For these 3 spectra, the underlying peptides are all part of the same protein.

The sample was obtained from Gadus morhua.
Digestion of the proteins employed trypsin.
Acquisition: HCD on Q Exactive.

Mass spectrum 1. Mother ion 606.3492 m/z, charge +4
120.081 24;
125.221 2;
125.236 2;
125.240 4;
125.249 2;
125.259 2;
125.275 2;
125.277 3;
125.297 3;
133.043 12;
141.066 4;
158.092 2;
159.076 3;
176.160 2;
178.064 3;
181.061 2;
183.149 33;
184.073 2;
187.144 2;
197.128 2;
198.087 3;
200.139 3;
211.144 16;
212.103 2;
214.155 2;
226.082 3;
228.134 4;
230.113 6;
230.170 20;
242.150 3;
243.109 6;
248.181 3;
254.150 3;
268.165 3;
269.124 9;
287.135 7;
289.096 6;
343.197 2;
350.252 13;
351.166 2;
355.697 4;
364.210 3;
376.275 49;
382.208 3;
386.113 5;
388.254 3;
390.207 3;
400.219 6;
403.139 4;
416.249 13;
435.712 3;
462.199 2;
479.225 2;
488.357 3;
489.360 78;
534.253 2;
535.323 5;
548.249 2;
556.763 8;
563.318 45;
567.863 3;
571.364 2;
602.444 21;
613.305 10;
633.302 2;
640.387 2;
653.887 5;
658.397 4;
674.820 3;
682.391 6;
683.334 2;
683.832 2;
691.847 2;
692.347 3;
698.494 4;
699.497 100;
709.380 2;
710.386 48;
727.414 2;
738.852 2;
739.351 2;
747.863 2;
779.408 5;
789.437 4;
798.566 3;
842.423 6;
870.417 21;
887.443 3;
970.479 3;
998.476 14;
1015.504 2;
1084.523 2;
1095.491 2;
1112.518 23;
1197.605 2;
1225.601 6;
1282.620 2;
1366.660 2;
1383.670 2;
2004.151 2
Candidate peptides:
* [TMT6plex]-WFFC[Carbamidomethyl]QNLGTQLVPIIK[TMT6plex]: near certain
Fragment matches: F immonium 120.08 | C(cam) immonium 133.04 | internal GT-H2O 141.07 | internal GT 159.08 | internal PI-CO 183.15 | internal VP 197.13 | internal NL-CO 200.14 | internal PI 211.14 | internal TQ-H2O 212.10 | internal QL-CO 214.16 | internal NL 228.13 | internal TQ 230.11 | cleaved tag 230.17 | internal QL 242.15 | internal QN 243.11 | internal GTQ-H2O 269.12 | internal GTQ 287.14 | internal C[Carbamidomethyl]Q 289.10 | internal TQL 343.20 | y4^2+ 350.25 | y1 376.28 | a1 388.25 | internal LGTQ 400.22 | internal C[Carbamidomethyl]QN 403.14 | b1 416.25 | y2 489.36 | a2 535.32 | b2 563.32 | y3 602.44 | a3 682.39 | y4 699.50 | b3 710.39 | y5 798.57 | a4 842.42 | b4 870.42 | a5 970.48 | b5 998.48 | a6 1084.52 | b6-NH3 1095.49 | b6 1112.52 | a7 1197.61 | b7 1225.60 | b8 1282.62 | b9 1383.67

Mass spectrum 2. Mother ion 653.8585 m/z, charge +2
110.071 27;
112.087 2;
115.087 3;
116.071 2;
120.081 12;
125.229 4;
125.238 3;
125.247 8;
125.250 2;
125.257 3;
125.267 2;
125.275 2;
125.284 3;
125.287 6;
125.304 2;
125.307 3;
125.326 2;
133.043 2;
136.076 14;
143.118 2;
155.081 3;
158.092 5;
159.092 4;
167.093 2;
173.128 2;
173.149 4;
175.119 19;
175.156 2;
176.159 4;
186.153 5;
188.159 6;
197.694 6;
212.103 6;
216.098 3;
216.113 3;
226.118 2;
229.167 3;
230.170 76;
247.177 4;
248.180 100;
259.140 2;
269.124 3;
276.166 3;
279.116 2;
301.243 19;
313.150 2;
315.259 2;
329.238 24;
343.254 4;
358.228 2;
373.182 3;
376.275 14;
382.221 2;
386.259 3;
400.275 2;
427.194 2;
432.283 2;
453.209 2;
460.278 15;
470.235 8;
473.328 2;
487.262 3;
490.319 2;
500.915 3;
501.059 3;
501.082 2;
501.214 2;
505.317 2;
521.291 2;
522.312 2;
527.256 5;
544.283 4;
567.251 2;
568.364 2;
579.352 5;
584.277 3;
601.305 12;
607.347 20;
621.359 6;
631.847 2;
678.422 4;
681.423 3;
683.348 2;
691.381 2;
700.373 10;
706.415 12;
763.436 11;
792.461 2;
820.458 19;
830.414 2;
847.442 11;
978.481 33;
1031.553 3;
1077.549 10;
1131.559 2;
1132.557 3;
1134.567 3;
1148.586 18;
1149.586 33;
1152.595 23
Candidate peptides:
* [TMT6plex]-VMFVGGPNTR: near certain
Fragment matches: R-NH3 immonium 112.09 | F immonium 120.08 | y1-NH3 158.09 | y1 175.12 | internal GGP 212.10 | cleaved tag 230.17 | y2-NH3 259.14 | internal GPN 269.12 | y2 276.17 | a1 301.24 | internal PNT 313.15 | b1 329.24 | y3-NH3 373.18 | a2 432.28 | b2 460.28 | y4-NH3 470.24 | y4 487.26 | y5-NH3 527.26 | y5 544.28 | a3 579.35 | y6-NH3 584.28 | y6 601.31 | b3 607.35 | a4 678.42 | y7-NH3 683.35 | y7 700.37 | b4 706.42 | b5 763.44 | a6 792.46 | b6 820.46 | y8-NH3 830.41 | y8 847.44 | y9 978.48 | b8 1031.55

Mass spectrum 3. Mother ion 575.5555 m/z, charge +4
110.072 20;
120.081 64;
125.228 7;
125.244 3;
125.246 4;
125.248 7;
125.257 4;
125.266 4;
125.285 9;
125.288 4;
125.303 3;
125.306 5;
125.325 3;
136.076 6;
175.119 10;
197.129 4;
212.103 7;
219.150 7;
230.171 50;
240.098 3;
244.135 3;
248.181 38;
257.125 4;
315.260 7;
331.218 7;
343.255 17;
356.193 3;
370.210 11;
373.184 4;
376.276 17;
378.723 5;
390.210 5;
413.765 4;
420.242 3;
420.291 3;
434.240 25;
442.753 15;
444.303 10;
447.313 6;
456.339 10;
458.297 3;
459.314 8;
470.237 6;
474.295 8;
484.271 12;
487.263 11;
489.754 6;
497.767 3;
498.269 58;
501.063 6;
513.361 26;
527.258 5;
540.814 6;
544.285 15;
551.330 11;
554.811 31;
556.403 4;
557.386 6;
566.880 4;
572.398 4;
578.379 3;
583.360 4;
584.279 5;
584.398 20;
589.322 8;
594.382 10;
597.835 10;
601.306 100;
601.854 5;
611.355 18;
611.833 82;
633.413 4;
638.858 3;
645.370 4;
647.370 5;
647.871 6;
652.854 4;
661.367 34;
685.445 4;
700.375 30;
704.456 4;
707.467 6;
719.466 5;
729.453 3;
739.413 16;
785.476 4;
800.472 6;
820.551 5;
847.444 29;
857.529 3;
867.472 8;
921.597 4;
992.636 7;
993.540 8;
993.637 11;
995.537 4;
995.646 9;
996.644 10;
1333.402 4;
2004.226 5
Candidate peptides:
* [TMT6plex]-LMHQQQLNVMFVGGPNTR: near certain
Fragment matches: H immonium 110.07 | F immonium 120.08 | y1 175.12 | internal PN 212.10 | cleaved tag 230.17 | y4^2+ 244.14 | internal QQ 257.13 | a1 315.26 | b1 343.26 | internal QLN 356.19 | b4^2+ 370.21 | y3-NH3 373.18 | y3 390.21 | b5^2+ 434.24 | y4-NH3 470.24 | b2 474.30 | y4 487.26 | b6^2+ 498.27 | y5-NH3 527.26 | y5 544.29 | b7^2+ 554.81 | a3 583.36 | y6-NH3 584.28 | y6 601.31 | b3 611.36 | b8^2+ 611.83 | b9^2+ 661.37 | y7 700.38 | b4 739.41 | y8 847.44 | b5 867.47 | b6 995.54

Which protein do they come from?
3-hydroxyanthranilate 3,4-dioxygenase (HAAO, A0A8C5FWD2).

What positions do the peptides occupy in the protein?
LMHQQQLNVMFVGGPNTR (29-46), VMFVGGPNTR (37-46), WFFCQNLGTQLVPIIK (134-149).

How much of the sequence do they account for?
Out of 287 residues, 34; that is 12%.